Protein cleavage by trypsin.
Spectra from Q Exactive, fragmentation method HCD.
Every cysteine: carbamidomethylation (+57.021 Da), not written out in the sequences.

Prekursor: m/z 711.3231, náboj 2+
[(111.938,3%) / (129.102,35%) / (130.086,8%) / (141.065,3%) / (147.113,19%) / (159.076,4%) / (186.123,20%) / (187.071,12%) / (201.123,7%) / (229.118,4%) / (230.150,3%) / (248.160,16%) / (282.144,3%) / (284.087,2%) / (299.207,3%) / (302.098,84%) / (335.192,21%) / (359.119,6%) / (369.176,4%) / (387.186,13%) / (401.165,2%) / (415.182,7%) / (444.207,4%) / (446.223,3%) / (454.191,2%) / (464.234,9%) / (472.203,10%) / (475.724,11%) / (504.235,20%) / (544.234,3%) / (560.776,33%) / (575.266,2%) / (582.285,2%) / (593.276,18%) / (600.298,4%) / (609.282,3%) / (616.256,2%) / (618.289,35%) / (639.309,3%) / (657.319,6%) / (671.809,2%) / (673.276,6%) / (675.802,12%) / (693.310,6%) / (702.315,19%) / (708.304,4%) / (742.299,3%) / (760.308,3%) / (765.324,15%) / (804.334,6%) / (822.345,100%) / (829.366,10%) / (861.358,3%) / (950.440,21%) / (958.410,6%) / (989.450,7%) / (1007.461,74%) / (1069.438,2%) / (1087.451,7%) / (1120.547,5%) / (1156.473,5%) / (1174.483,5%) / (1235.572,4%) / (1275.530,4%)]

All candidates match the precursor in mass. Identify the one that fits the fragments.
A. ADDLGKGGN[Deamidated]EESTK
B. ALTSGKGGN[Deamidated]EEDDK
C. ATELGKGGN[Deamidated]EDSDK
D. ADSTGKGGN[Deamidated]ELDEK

Option: A; peptide: ADDLGKGGN[Deamidated]EESTK.

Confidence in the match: very high, 99%
Assigned peaks: 822.345 -> y8, 302.098 -> b3, 1007.461 -> y10, 618.289 -> y12(2+), 129.102 -> y1-18, 560.776 -> y11(2+), 950.440 -> y9, 335.192 -> y3, 186.123 -> int(GK), 504.235 -> y10(2+), 147.113 -> y1, 702.315 -> precursor-18(2+), 593.276 -> y5, 248.160 -> y2, 765.324 -> y7, 387.186 -> a4, 675.802 -> y13(2+), 187.071 -> b2, 475.724 -> y9(2+), 829.366 -> b9, 472.203 -> b5, 464.234 -> y4, 130.086 -> y1-17, 1087.451 -> b11, 201.123 -> int(DL-28), 415.182 -> b4, 989.450 -> y10-18, 657.319 -> b7, 359.119 -> int(GGN[Deamidated]E), 958.410 -> b10, 804.334 -> y8-18, 1120.547 -> y11, 1174.483 -> b12, 1156.473 -> b12-18, 1235.572 -> y12, 1275.530 -> b13, 600.298 -> b6, 444.207 -> a5, 229.118 -> int(DL), 159.076 -> a2, 708.304 -> y6, 230.150 -> y2-18, 609.282 -> y12-18(2+), 446.223 -> y4-18, 299.207 -> int(LGK), 544.234 -> b11(2+), 639.309 -> b7-18, 401.165 -> int(DDLG), 284.087 -> b3-18, 575.266 -> y5-18, 582.285 -> b6-18, 454.191 -> b5-18, 1069.438 -> b11-18